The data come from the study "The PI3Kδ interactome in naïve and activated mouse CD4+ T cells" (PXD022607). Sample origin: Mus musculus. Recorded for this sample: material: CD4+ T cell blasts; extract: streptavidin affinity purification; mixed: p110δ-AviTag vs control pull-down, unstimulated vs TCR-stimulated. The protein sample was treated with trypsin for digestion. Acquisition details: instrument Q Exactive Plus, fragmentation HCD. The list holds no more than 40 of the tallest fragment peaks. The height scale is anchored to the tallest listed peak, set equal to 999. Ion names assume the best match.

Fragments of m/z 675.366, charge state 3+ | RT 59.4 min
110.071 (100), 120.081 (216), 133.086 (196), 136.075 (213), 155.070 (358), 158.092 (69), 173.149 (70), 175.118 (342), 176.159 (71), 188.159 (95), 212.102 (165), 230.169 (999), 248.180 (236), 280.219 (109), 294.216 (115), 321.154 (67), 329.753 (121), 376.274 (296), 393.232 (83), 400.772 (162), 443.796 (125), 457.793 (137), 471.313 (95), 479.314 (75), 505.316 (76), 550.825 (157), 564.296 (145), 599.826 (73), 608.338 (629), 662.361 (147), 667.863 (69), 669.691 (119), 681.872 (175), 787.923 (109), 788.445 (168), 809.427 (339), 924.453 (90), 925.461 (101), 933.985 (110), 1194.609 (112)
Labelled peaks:
- 175.118: y1
- 662.361: y5
- 809.427: y6
- 924.453: y7
- 294.216: b1++
- 400.772: b3++
- 457.793: b4++
- 550.825: b6++
- 608.338: b7++
- 681.872: b8++
- 158.092: y1-NH3
- 599.826: b7-NH3++
- 669.691: precursor-NH3+++
- 120.081: immonium F
- 230.169: tag ion
- 925.461: y7 isotope
Peptide call: (+229.16)-K(+229.16)VNNADDFP(+15.99)NLFR
P(correct): 60%
Neutral mass: 2023.076 Da